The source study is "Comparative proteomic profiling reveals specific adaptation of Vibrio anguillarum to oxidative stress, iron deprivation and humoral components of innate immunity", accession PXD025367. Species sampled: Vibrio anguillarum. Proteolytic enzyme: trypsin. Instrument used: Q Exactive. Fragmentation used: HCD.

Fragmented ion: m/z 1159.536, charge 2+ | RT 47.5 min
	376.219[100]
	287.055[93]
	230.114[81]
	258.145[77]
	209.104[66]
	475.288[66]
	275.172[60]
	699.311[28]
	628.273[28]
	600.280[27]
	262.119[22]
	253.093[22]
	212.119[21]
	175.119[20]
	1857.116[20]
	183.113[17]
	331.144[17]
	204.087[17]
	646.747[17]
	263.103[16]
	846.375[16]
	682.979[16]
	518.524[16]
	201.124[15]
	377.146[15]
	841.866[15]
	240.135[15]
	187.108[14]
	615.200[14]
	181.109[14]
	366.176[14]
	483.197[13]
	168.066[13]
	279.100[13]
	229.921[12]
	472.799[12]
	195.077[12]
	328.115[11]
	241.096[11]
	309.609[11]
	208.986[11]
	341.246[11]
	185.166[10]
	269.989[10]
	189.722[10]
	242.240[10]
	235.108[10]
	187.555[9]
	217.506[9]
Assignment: FDLDHAFYDETLNFDVTQK
Assignment confidence: probable, 90%
Other candidates: none close
Chemical formula: C106H148N24O35; Explained intensity: 39%; Backbone bonds with an ion: 7 of 18; Measured neutral mass: 2317.057 Da
Assignments:
376.219	y3
258.145	y2-NH3
475.288	y4
275.172	y2
699.311	b6
628.273	b5
600.280	a5
263.103	b2
846.375	b7
377.146	NFD internal
366.176	LDH internal
235.108	a2